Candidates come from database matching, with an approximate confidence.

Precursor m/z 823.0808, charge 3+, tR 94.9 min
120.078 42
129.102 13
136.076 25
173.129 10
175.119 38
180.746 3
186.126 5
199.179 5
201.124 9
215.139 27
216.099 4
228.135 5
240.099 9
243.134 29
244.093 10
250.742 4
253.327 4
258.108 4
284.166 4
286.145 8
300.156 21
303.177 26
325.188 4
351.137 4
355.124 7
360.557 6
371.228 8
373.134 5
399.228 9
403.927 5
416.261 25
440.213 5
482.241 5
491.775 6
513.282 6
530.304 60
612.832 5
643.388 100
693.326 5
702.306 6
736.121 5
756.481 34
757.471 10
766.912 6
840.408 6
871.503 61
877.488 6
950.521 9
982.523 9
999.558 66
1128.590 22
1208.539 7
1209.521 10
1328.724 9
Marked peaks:
m/z 175.12: y1+
m/z 303.18: y2+
m/z 416.26: y3+
m/z 530.30: y4+
m/z 643.39: y5+
m/z 756.48: y6+
m/z 871.50: y7+
m/z 999.56: y8+
m/z 1128.59: y9+
m/z 1328.72: y11+
m/z 243.13: b2+
m/z 300.16: b3+
m/z 399.23: b4+
m/z 693.33: b6+
m/z 513.28: y4-NH3+
m/z 982.52: y8-NH3+
m/z 491.78: y8-NH3++
m/z 612.83: y10-NH3++
m/z 1208.54: b11-H2O+
m/z 1209.52: b11-NH3+
m/z 215.14: a2+
m/z 371.23: a4+
m/z 173.13: int SL-CO
m/z 201.12: int SL
m/z 216.10: int QD-CO
m/z 228.14: int LN
m/z 240.10: int EQ-H2O
m/z 244.09: int QD
m/z 258.11: int EQ
m/z 355.12: int EQD-H2O
m/z 373.13: int EQD
m/z 120.08: imm F
m/z 136.08: imm Y
Top hit: IEGVYMNNAFSLEQDILNIQR
How sure: 99%
Mods: none | Molecular formula: C108H171N29O35S | Precursor mass error: -0.3 ppm | Intensity explained: 85% | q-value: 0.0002 | Precursor neutral mass: 2466.221 Da

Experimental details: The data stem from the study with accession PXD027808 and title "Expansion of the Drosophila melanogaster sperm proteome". The sample is from Drosophila melanogaster. Proteins were digested with trypsin. Recorded on Q Exactive.